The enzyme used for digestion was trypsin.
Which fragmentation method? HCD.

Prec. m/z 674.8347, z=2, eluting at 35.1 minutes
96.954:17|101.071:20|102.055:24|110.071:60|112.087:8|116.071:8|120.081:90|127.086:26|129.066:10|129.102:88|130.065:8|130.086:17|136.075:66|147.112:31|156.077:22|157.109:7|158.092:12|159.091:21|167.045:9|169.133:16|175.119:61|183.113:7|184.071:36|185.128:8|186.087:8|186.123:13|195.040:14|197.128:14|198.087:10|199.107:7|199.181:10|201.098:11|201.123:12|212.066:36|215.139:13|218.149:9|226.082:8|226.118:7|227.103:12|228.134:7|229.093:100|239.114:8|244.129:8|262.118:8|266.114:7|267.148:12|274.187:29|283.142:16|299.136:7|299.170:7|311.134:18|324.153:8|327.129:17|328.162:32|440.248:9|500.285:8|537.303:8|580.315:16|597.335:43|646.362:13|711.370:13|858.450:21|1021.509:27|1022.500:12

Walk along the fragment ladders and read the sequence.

A precursor at m/z 674.8347 with charge 2+ means a neutral mass of 1347.655 Da.

Reading the y ions from the C-terminus, with water plus a proton (19.018) as the start:
y1 175.119: +156.101 = R
y2 274.187: +99.068 = V
y4 500.285: +226.098 = possibly E + P (order not shown)
y5 597.335: +97.050 = P
y7 858.450: +261.115 = possibly F + N (order not shown)
y8 1021.509: +163.059 = Y
Beyond the last y ion, up to the whole peptide (MH+): 327.15 = a gap that this step does not resolve

b ladder, starting at 1.007 for a proton, read from the N-terminus:
b2 229.093: +228.086 = possibly M + P, or N + N (order not shown)
b3 328.162: +99.069 = V

From these steps alone: [gap 228.086]VY[gap 261.115]P[gap 226.098]VR.

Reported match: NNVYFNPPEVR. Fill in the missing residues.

- NN: calculated 228.086, observed 228.086
- FN: calculated 261.111, observed 261.115
- PE: calculated 226.095, observed 226.098
The whole peptide comes to 1347.657 Da, against 1347.655 measured.

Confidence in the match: 99%
Annotation:
immonium E: 102.055
immonium R-NH3: 112.087
immonium F: 120.081
immonium Y: 136.075
y1-H2O+: 157.109
y1-NH3+: 158.092
y1+: 175.119
internal PE-CO: 199.107
a2+: 201.098
b2-NH3+: 212.066
internal PE: 227.103
b2+: 229.093
internal FN: 262.118
y2+: 274.187
y5++: 299.170
b3-NH3+: 311.134
internal PPE: 324.153
b3+: 328.162
y4+: 500.285
y5+: 597.335
y7+: 858.450
y8+: 1021.509